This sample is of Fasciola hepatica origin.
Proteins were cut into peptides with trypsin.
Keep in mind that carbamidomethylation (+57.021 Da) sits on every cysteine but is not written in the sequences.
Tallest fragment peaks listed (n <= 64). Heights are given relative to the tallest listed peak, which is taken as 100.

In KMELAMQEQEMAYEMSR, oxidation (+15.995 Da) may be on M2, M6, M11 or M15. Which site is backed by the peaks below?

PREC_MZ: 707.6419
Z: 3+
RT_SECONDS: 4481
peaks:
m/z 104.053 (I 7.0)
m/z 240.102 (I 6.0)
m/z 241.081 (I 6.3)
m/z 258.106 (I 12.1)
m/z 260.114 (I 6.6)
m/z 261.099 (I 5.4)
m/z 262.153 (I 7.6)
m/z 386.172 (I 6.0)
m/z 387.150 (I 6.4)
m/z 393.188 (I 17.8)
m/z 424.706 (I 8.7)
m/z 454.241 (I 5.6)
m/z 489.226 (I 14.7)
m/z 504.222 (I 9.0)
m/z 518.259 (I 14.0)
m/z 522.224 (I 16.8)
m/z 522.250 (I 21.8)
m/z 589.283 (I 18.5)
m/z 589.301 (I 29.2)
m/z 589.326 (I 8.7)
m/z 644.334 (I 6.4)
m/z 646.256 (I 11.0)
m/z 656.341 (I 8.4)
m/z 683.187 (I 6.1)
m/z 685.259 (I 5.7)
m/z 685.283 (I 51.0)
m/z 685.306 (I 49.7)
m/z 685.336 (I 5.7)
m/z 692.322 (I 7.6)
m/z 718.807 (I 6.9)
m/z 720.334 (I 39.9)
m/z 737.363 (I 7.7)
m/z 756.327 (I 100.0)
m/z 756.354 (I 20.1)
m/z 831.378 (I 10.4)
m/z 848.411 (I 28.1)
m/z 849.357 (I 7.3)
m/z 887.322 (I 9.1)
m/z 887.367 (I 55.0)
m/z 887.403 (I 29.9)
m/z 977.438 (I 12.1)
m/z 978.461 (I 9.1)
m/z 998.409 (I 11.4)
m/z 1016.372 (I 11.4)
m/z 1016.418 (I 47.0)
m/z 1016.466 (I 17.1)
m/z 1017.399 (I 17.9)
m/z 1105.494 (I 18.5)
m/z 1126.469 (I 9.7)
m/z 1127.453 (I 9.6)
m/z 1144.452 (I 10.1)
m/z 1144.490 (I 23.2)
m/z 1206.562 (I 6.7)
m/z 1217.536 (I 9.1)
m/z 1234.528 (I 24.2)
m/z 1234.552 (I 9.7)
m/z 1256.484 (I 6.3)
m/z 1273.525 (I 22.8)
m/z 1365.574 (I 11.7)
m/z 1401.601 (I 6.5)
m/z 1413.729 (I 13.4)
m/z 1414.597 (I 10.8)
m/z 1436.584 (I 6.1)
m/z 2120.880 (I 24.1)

The position is M2, as in KM[Oxidation]ELAMQEQEMAYEMSR. Fits M2, not M6: b4 at 518.259 and b5 at 589.301. The observation of b6 at 720.334, y7 at 887.367 and y8 at 1016.418 is consistent with M2 and inconsistent with M11. Ion evidence (y5 at 685.306, y6 at 756.327 and y7 at 887.367) fits M2, not M15.

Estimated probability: 0.99
Identified fragments: M immonium at 104.05; int QE at 258.11; y2 at 262.15; int EQE at 387.15; y3 at 393.19; b7++ at 424.71; b8++ at 489.23; y4-H2O at 504.22; b4 at 518.26; y4 at 522.22; b5 at 589.30; b6-CH4SO at 656.34; y5 at 685.31; b12++ at 718.81; b6 at 720.33; y6 at 756.33; b7-NH3 at 831.38; b7 at 848.41; y7 at 887.37; b8 at 977.44; y8-H2O at 998.41; y8 at 1016.42; b9 at 1105.49; y9-H2O at 1126.47; y9-NH3 at 1127.45; y9 at 1144.49; b10-NH3 at 1217.54; b10 at 1234.55; y10-NH3 at 1256.48; y10 at 1273.53; b11 at 1365.57; y11 at 1401.60